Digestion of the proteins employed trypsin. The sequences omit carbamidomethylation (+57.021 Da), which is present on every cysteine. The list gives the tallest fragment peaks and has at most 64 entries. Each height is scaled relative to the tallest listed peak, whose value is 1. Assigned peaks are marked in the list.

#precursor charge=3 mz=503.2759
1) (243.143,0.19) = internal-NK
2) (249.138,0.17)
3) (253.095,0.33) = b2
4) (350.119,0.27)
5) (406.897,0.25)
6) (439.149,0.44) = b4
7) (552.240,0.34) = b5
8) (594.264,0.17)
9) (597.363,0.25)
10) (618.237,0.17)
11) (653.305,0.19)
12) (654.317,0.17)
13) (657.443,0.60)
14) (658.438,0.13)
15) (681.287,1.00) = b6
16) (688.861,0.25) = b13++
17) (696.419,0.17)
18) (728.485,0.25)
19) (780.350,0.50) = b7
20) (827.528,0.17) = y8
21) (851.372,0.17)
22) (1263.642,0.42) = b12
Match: DHDALEVANKIGIL
Match confidence: secure
Formula: C66H110N18O22
Monoisotopic mass: 1506.8042 Da
Intensity explained: 55%
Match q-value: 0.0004
Observed mass: 1506.806 Da
Order taken from the database: D1-H2, D3-A4, A8-G12